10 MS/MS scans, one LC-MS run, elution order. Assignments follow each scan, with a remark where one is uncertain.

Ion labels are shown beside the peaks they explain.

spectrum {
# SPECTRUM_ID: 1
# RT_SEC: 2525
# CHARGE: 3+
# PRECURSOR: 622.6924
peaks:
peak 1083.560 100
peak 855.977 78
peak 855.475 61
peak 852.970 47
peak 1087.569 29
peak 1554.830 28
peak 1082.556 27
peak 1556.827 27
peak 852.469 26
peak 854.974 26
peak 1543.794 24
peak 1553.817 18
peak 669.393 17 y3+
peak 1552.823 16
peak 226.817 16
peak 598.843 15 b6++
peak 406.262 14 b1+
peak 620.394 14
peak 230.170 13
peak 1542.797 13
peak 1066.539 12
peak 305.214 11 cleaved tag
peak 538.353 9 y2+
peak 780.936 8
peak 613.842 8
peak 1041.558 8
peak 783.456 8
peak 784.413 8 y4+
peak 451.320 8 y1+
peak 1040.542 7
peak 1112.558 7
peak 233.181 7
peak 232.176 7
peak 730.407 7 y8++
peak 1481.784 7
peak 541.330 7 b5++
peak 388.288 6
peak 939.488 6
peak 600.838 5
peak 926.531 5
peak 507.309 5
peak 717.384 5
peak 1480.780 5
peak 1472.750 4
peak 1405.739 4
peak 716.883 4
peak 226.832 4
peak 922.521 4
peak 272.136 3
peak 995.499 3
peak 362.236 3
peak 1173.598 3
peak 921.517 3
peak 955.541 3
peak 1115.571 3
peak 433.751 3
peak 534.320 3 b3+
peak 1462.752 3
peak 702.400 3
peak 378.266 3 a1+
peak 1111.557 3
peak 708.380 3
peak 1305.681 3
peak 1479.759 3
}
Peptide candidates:
1) [TMTpro]-TGAK[TMTpro]DDMSK[TMTpro] isolated at M+1	0.80
2) [TMTpro]-TGGK[TMTpro]EDMSK[TMTpro] isolated at M+1	0.05

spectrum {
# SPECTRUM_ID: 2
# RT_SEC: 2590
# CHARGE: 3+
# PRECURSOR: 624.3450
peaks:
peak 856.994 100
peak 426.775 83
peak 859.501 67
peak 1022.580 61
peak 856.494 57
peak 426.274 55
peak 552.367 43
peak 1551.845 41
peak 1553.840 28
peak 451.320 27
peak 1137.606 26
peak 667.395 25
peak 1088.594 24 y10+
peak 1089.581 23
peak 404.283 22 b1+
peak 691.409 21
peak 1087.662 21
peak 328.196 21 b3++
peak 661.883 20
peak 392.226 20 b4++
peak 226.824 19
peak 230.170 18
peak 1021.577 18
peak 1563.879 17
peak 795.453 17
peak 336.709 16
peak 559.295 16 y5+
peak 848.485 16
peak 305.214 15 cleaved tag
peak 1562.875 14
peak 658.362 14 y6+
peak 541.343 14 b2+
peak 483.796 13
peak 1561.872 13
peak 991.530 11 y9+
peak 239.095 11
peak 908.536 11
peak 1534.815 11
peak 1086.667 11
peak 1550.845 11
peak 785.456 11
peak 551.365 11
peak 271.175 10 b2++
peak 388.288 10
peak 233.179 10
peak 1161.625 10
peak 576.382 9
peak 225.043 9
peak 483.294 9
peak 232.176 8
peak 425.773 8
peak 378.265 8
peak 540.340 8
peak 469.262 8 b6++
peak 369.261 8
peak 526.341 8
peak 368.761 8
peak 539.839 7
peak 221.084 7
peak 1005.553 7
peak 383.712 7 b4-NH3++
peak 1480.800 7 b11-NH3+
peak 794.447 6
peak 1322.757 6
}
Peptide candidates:
1) [TMTpro]-VHNQPGLYVGQQAR	0.90
Modifications: a TMTpro tag on the N-terminus; Monoisotopic mass: 1870.0134 Da; Bonds covered: 8 of 13; Stretches of unproven order: L7-Y8, G10-R14

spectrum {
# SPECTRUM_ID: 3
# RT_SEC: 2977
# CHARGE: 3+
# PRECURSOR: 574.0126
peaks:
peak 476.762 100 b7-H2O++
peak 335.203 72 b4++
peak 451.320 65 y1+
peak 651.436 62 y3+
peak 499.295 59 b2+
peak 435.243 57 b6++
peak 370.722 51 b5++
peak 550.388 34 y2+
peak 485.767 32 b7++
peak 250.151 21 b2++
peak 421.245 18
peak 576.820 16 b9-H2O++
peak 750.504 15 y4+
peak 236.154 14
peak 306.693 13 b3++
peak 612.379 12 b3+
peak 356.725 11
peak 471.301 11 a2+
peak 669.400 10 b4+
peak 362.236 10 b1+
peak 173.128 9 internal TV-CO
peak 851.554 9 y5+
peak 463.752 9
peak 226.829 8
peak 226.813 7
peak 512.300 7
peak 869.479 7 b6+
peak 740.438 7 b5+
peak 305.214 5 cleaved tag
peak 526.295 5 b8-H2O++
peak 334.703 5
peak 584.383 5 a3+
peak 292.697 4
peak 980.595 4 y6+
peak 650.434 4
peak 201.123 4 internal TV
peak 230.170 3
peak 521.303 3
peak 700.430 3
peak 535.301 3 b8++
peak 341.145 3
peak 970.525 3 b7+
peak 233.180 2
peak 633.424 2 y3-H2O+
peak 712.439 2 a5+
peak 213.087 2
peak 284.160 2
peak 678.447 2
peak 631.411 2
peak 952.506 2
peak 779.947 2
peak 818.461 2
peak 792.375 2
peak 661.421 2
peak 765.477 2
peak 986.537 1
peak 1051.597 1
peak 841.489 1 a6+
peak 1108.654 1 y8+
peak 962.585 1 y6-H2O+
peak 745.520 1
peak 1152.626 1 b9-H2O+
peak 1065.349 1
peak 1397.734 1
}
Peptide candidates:
1) [TMTpro]-GHLGAETVTVK[TMTpro]	0.99
Modifications: a TMTpro tag on the N-terminus and a TMTpro tag on K11; Monoisotopic mass: 1719.0176 Da; Bonds covered: 10 of 10; Species: Bdellovibrio bacteriovorus; Stretches of unproven order: none

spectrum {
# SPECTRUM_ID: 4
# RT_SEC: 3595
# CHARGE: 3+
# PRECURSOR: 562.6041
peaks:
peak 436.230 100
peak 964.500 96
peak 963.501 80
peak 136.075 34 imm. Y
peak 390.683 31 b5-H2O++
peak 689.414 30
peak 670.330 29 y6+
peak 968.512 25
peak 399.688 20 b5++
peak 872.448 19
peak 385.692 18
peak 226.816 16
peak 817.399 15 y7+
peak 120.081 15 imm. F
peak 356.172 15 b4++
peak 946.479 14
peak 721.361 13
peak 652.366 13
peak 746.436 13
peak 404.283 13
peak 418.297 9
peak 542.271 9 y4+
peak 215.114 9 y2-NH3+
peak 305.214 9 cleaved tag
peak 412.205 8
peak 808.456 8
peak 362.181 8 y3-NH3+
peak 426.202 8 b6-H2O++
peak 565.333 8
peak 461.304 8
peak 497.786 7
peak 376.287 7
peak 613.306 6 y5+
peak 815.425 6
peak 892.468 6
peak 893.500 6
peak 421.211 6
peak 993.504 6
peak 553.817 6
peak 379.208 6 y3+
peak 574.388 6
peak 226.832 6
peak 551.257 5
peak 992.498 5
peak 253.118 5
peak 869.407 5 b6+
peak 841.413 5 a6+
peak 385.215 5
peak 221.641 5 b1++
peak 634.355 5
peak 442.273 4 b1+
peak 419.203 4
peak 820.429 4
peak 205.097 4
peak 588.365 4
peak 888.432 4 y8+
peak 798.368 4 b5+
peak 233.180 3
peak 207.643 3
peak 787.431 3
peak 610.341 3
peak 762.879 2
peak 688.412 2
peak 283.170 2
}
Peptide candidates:
1) [TMTpro]-HGD[Dehydrated]DSAFGAYFGR	0.50
2) [TMTpro]-HGDD[Dehydrated]SAFGAYFGR	0.40
Species: Bdellovibrio bacteriovorus

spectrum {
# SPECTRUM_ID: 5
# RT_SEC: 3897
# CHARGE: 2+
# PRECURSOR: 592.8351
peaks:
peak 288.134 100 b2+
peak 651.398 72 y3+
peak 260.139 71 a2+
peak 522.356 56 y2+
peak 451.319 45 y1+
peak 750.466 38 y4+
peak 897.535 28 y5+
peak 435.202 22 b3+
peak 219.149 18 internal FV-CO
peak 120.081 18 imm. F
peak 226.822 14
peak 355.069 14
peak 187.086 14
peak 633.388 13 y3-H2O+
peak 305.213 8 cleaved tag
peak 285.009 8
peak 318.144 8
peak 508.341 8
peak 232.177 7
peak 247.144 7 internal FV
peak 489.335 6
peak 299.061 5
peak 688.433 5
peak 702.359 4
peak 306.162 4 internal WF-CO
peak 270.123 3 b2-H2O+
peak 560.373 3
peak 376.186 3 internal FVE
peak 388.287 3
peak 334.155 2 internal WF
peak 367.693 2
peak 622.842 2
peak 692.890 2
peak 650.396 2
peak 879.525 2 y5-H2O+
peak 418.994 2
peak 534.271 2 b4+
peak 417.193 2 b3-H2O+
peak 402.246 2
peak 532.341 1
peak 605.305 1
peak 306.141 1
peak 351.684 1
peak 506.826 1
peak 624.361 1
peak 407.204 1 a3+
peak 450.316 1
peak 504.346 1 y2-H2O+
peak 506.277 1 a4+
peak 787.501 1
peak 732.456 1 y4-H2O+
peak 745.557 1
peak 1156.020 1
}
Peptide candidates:
1) TWFVEAK[TMTpro]	0.99
Modifications: a TMTpro tag on K7; Monoisotopic mass: 1183.6562 Da; Bonds covered: 5 of 6; Stretches of unproven order: T1-W2

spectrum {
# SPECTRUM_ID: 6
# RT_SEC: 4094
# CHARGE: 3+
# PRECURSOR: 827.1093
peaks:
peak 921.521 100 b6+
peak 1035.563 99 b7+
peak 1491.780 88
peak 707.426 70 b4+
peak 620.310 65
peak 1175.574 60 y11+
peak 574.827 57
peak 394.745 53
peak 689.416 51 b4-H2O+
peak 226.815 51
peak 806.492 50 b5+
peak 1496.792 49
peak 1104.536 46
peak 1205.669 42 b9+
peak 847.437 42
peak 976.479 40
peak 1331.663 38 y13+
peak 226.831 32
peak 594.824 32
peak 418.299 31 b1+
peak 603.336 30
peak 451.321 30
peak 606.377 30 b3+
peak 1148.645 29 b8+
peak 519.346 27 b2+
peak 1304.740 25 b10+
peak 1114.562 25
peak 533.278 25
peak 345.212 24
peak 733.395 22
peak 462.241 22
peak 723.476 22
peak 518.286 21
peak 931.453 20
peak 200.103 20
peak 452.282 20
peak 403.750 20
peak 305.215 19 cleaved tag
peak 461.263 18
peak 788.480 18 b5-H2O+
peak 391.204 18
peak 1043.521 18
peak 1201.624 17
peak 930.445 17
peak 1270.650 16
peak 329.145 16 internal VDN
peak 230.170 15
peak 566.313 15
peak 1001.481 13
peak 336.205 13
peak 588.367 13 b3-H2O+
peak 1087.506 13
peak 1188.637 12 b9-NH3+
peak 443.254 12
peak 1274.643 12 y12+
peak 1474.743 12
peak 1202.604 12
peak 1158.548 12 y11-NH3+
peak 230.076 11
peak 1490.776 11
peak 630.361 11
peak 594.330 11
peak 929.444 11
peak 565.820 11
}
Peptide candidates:
1) [TMTpro]-LTSTVDNLGVTQEN[Deamidated]LAAANSR	0.50
2) [TMTpro]-LTSTVDNLGVTQENLAAAN[Deamidated]SR	0.20
3) [TMTpro]-LTSTVDNLGVTQENLAAANSR isolated at M+1	0.15
4) [TMTpro]-LTSTVDNLGVTQ[Deamidated]ENLAAANSR	0.05
Species: Bdellovibrio bacteriovorus

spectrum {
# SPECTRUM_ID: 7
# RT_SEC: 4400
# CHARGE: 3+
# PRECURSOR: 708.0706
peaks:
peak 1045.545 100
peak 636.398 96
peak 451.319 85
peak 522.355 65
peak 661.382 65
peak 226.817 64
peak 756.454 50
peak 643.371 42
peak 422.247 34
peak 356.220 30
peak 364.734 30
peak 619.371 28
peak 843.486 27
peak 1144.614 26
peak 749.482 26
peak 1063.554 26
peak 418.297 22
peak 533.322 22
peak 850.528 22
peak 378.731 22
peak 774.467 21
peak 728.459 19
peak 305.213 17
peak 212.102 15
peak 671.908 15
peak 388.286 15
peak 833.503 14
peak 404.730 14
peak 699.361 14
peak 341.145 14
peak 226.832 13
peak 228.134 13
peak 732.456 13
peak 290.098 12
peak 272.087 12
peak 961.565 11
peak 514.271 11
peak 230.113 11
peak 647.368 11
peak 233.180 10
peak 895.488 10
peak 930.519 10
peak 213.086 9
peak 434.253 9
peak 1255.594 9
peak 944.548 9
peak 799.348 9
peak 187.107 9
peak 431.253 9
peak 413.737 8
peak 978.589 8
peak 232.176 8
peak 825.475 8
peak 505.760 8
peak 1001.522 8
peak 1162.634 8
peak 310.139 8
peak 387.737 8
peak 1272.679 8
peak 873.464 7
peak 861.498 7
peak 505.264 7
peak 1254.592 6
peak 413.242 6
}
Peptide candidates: unknown

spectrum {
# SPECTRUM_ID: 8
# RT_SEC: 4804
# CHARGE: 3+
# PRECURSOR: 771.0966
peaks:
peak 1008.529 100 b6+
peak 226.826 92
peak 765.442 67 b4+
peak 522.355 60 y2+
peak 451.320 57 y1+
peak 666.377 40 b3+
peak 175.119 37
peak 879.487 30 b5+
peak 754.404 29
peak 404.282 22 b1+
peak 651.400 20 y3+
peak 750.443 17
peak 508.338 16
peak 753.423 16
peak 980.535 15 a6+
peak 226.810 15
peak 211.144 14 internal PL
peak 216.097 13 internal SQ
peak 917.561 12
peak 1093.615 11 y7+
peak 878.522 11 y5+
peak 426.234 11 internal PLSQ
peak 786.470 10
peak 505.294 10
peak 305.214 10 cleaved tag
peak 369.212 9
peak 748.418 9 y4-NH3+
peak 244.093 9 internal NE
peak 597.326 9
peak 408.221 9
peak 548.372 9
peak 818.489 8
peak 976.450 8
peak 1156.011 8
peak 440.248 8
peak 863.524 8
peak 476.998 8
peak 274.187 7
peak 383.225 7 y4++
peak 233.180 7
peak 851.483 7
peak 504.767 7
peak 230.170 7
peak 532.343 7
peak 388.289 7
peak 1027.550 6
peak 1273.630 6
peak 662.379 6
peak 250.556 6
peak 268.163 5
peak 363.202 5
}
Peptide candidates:
1) [TMTpro]-VFDVNEPLSQINQ[Deamidated]AK[TMTpro]	0.98
Modifications: a TMTpro tag on the N-terminus, deamidation on Q13 and a TMTpro tag on K15; Monoisotopic mass: 2310.2717 Da; Bonds covered: 11 of 14; Stretches of unproven order: F2-D3, P7-L8, S9-Q10

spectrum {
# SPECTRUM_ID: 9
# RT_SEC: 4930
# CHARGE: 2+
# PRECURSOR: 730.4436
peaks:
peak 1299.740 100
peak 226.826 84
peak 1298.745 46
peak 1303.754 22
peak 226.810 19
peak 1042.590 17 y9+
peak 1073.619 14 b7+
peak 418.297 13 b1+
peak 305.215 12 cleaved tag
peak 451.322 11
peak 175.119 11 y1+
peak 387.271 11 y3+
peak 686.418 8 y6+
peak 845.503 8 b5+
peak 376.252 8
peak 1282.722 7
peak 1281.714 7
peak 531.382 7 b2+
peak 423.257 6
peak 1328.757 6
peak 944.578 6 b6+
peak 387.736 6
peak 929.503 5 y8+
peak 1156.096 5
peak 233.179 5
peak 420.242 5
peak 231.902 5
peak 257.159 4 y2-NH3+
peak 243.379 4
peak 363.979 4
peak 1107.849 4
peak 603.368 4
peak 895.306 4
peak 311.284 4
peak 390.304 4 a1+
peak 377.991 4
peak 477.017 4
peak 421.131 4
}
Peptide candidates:
1) [TMTpro]-LINQ[Deamidated]AVEIVR	0.75
2) [TMTpro]-LIN[Deamidated]QAVEIVR	0.25

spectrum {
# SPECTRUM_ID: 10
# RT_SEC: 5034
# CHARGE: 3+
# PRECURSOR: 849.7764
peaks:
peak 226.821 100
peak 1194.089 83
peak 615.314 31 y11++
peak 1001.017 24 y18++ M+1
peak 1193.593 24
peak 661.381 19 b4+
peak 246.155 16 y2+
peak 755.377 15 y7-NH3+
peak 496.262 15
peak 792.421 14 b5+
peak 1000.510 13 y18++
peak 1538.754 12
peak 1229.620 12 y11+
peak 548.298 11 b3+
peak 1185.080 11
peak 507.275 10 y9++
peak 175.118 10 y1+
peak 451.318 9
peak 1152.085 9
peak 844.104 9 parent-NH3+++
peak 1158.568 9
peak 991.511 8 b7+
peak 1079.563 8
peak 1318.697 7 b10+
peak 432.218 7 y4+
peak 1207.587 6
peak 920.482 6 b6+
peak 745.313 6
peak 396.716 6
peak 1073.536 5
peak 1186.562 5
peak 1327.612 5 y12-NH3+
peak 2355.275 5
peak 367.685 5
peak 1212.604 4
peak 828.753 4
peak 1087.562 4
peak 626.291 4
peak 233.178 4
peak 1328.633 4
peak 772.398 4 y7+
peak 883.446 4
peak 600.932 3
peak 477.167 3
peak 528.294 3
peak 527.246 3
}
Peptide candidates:
1) [TMTpro]-GADLMQALVDSELQPSRGQ[Deamidated]AR	0.90
Modifications: a TMTpro tag on the N-terminus and deamidation on Q19; Monoisotopic mass: 2546.3083 Da; Bonds covered: 11 of 20; Stretches of unproven order: G1-D3, L8-D10, S11-E12, L13-Q14, P15-R17, G18-Q19

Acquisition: Proteolysis: trypsin. Instrument of acquisition: Orbitrap Fusion Lumos.